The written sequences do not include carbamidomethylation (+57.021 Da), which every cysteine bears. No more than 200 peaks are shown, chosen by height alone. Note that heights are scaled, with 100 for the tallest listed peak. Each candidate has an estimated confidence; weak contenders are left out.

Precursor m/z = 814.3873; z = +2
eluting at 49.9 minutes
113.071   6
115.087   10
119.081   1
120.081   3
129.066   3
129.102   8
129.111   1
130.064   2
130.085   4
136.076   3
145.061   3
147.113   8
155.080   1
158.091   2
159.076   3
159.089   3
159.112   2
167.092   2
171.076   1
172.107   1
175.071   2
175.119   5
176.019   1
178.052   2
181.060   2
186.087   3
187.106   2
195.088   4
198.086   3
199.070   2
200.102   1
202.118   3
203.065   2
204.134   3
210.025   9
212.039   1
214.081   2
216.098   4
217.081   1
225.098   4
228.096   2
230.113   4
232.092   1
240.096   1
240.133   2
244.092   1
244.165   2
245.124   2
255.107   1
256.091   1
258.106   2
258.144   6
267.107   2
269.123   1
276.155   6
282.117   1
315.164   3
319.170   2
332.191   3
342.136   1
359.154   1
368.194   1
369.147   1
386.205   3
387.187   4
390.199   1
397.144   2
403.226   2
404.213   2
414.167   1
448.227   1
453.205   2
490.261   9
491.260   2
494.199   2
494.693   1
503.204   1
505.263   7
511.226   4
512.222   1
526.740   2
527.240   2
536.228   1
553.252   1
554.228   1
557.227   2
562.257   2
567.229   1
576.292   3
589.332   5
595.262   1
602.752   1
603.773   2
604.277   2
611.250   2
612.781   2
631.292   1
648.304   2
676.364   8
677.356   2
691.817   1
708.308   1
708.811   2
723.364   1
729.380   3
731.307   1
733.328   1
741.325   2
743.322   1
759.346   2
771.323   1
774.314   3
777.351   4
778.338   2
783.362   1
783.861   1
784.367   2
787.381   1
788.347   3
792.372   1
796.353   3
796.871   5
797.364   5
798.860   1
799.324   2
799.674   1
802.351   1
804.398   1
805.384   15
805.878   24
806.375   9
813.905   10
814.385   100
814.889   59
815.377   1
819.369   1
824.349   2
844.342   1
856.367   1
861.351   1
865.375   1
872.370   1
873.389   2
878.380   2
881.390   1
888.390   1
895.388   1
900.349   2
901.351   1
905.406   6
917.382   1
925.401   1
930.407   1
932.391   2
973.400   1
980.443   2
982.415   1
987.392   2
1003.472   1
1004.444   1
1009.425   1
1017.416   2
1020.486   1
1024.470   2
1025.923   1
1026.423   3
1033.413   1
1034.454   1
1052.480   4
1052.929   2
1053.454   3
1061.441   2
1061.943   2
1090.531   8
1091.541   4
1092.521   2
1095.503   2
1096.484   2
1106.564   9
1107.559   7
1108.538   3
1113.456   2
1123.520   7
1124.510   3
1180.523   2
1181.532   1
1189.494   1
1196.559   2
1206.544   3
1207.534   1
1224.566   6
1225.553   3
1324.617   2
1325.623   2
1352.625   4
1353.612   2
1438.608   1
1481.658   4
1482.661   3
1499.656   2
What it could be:
- QYRAEEQFATQEK (confidence 99%)
Elemental formula: C70H106N20O25 | Monoisotopic mass: 1626.7638 Da | Error: -2.3 ppm | Explained intensity: 50% | Bond coverage: 9 of 12 | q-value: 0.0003 | Protein's organism: Homo sapiens
Explained peaks: y1 147.113, y2 276.155, y3 404.213, y4 505.263, y5 576.292, y6 723.364, y10 1180.523, b3 448.227, b5 648.304, b6 777.351, b7 905.406, b7(2+) 453.205, b8 1052.480, b8(2+) 526.740, b9 1123.520, b9(2+) 562.257, b10 1224.566, b10(2+) 612.781, b11 1352.625, b12 1481.658, b12(2+) 741.325, y1-18 129.102, y1-17 130.085, y2-18 258.144, y3-18 386.205, y3-17 387.187, b5-17 631.292, b6-18 759.346, b7-17 888.390, b8-18 1034.454, b9-18(2+) 553.252, b10-18 1206.544, b10-18(2+) 603.773, a10 1196.559, a11 1324.617, prec-18(2+) 805.384, prec-17(2+) 805.878, prec(2+) 814.385, int. TQE 359.154, immonium F 120.081, immonium R 129.111, immonium Y 136.076, b8(2+) iso1 527.240, b10-18(2+) iso1 604.277, prec-17(2+) iso1 806.375, prec(2+) iso1 814.889, y10 iso1 1181.532, a11 iso1 1325.623, b12 iso1 1482.661

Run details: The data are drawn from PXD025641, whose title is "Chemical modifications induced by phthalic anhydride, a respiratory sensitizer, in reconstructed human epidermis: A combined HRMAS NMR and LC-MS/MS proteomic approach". The sample material stems from Homo sapiens. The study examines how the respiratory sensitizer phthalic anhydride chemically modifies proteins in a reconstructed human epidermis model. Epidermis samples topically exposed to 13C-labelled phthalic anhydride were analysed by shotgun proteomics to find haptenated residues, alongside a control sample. Recorded for this sample: material: reconstructed human epidermis. Protease used: trypsin. Mass spectrometer: Q Exactive HF.